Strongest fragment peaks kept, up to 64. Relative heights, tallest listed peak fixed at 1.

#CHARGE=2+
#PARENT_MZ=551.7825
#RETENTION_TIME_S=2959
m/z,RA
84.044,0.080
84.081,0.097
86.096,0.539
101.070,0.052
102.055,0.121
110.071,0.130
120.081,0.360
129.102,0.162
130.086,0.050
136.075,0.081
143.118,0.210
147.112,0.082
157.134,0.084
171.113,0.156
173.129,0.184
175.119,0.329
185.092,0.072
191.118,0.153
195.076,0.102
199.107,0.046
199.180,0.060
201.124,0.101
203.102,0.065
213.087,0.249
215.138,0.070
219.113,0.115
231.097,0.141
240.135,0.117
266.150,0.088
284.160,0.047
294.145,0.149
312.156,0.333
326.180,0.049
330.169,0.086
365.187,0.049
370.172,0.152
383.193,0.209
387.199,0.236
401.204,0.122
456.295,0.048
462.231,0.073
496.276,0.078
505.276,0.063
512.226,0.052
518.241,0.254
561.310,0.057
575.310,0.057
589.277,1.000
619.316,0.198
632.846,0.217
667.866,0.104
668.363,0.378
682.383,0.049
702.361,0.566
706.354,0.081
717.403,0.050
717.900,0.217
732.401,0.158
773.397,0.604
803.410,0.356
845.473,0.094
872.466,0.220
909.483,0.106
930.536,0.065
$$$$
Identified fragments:
589.277  y5
773.397  y7
702.361  y6
86.096  immonium L/I
312.156  b3-H2O
175.119  y1
518.241  y4
213.087  b2-H2O
387.199  y3
872.466  y8
143.118  int VA-CO
383.193  b4-H2O
173.129  int TV-CO
171.113  int VA
370.172  y3-NH3
231.097  b2
401.204  b4
102.055  a1
201.124  int TV
330.169  b3
84.044  immonium E-H2O
496.276  b5-H2O
203.102  a2
ID: ETVAIAMPDR
Probability correct: 0.99
Elemental formula: C46H79N13O16S | Calculated monoisotopic mass: 1101.5488 Da | Precursor error: +1.5 ppm | Explained intensity: 57% | Backbone bonds with an ion: 7 of 9 | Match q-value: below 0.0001 | Observed mass: 1101.550 Da

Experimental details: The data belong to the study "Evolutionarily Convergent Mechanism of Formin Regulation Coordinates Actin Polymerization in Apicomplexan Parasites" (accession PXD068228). The sample was obtained from Toxoplasma gondii ME49. Conditions of this sample: strain: ME49; extract: in-gel tryptic digest. The proteins underwent trypsin digestion. For these measurements the instrument was Orbitrap Eclipse.